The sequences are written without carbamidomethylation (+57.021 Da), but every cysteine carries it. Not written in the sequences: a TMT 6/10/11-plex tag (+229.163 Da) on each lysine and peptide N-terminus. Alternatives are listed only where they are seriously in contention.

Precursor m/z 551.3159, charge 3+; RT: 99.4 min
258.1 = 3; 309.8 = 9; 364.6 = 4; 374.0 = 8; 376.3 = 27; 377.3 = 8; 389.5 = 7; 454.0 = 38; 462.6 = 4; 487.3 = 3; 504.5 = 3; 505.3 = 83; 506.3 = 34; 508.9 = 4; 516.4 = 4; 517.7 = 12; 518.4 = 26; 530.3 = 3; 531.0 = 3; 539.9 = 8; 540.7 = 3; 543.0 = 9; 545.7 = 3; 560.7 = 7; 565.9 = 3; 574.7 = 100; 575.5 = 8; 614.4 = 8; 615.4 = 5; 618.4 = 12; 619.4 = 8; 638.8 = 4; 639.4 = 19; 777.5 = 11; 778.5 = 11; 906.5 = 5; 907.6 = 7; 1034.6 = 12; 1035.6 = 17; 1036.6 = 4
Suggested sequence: LAEAYEQIEK (99%)
Theoretical neutral mass: 1650.9234 Da
Matched intensity: 69%
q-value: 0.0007
From protein: Phospholipid-transporting ATPase IH (ATP11A, P98196)
Position in protein: 642-651
Species: Homo sapiens
Measured neutral mass: 1650.926 Da
Residues the ladder does not order: L1-A4
Labelled peaks:
258.1 = 3 [?]; 309.8 = 9 [y3(2+)]; 364.6 = 4 [?]; 374.0 = 8 [y4(2+)]; 376.3 = 27 [y1]; 377.3 = 8 [y1 iso1]; 389.5 = 7 [?]; 454.0 = 38 [b6(2+)]; 462.6 = 4 [?]; 487.3 = 3 [y2-H2O]; 504.5 = 3 [?]; 505.3 = 83 [y2]; 506.3 = 34 [y2 iso1]; 508.9 = 4 [b7-H2O(2+)]; 516.4 = 4 [?]; 517.7 = 12 [b7(2+)]; 518.4 = 26 [?]; 530.3 = 3 [?]; 531.0 = 3 [?]; 539.9 = 8 [?]; 540.7 = 3 [?]; 543.0 = 9 [?]; 545.7 = 3 [?]; 560.7 = 7 [?]; 565.9 = 3 [?]; 574.7 = 100 [b8(2+)]; 575.5 = 8 [?]; 614.4 = 8 [b4]; 615.4 = 5 [?]; 618.4 = 12 [y3]; 619.4 = 8 [?]; 638.8 = 4 [b9(2+)]; 639.4 = 19 [?]; 777.5 = 11 [b5]; 778.5 = 11 [?]; 906.5 = 5 [b6]; 907.6 = 7 [?]; 1034.6 = 12 [b7]; 1035.6 = 17 [?]; 1036.6 = 4 [?]

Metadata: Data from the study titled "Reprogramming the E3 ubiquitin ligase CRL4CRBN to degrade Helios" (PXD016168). The sample is from Homo sapiens. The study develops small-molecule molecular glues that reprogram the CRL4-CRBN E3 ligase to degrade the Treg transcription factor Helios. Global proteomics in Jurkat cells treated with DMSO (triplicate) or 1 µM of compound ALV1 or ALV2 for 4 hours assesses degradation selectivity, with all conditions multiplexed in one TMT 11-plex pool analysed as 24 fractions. Experimental condition: run type: fraction series; strain: Jurkat; material: cells; health: T-cell acute lymphoblastic leukemia cell line; time: 4 hours; tmt channels: vehicle (DMSO) x3, ALV1 1 µM, ALV2 1 µM; fraction: 9. Protein digestion was performed with trypsin. MS/MS on Orbitrap Fusion Lumos, fragmentation by CID. The fragment scans are low resolution (about ±0.5 m/z).